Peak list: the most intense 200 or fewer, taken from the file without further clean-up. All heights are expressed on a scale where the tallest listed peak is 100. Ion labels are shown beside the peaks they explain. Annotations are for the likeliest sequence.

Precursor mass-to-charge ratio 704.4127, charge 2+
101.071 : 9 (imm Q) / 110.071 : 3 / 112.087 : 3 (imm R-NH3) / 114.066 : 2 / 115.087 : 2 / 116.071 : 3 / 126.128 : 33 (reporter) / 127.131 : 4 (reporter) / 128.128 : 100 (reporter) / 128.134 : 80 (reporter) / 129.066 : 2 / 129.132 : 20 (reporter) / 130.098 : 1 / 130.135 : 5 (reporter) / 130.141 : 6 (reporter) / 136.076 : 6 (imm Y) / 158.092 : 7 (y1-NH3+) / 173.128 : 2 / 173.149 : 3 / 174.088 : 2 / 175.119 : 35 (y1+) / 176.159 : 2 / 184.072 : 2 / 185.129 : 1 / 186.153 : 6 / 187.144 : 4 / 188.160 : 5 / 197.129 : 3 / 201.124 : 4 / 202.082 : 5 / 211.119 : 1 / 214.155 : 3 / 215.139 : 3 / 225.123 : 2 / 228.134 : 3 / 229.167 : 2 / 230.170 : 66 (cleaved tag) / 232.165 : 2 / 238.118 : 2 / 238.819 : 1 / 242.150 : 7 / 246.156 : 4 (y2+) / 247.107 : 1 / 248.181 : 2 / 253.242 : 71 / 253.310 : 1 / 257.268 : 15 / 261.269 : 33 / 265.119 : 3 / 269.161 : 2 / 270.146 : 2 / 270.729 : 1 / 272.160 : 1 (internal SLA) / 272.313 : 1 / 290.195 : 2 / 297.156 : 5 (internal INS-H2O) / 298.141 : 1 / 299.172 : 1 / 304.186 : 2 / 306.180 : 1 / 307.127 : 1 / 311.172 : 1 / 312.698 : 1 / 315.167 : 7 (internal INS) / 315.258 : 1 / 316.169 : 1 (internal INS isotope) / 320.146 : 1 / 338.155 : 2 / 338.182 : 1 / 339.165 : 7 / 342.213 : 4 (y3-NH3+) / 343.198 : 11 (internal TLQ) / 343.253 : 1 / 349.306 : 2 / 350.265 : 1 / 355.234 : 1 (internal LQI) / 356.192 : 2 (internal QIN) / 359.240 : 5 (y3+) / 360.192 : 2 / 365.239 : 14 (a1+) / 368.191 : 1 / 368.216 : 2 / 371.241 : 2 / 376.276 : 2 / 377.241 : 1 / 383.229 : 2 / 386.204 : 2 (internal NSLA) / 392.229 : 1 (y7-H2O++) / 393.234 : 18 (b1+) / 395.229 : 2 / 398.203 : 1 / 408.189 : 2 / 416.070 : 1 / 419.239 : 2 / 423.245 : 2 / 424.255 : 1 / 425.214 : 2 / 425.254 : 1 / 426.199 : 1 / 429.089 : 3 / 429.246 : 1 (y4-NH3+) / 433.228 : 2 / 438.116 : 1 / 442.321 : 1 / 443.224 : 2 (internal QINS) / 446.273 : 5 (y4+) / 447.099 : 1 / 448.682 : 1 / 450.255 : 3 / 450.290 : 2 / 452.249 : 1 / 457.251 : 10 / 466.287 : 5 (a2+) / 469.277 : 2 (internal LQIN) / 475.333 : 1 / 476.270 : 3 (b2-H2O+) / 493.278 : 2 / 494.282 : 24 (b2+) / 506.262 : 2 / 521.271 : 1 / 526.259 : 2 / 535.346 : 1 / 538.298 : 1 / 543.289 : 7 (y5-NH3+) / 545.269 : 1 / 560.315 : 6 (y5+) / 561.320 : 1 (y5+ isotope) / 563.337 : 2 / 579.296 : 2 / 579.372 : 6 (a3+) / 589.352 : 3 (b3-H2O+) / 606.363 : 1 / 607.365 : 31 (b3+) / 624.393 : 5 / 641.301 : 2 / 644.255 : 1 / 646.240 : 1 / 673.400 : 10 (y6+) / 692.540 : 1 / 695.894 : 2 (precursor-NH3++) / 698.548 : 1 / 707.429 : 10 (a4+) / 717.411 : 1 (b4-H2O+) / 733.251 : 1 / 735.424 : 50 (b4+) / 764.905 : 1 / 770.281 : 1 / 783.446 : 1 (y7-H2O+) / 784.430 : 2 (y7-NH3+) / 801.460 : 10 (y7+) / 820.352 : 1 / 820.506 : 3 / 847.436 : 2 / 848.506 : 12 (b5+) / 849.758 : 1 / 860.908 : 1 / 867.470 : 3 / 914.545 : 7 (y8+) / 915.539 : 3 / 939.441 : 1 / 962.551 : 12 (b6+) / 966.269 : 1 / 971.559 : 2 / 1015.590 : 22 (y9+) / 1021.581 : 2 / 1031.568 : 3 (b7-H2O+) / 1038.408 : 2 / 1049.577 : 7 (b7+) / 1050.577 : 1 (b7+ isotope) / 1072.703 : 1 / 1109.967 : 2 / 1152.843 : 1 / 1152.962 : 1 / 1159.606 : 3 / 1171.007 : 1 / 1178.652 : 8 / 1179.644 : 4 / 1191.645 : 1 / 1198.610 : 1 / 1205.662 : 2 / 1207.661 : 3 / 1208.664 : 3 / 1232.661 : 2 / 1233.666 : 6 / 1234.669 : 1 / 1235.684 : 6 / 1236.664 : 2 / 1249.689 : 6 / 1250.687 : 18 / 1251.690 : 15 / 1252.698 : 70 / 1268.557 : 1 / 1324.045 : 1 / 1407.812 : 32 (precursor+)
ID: (tmt)-YTLQINSLAR (secure, 99%)
Modifications: a TMT 6/10/11-plex tag on the N-terminus | Mass error: +1.7 ppm | Explained intensity: 59% | Bond coverage: 9 of 9 | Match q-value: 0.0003 | Species: Cyprinodon variegatus | Order taken from the database: none

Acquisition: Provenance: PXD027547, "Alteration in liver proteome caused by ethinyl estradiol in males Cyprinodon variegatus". This sample is of Cyprinodon variegatus origin. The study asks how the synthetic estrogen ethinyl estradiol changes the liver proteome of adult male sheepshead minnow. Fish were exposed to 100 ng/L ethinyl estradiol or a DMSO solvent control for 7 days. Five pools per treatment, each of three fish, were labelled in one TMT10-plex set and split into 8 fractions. Sample conditions: run type: fraction series; material: liver; sex: male; TMT mix: 5 ethinyl estradiol 100 ng/L pools and 5 solvent control (DMSO) pools; time: 7 days exposure. Digestion: trypsin. Instrument: LTQ Orbitrap Elite.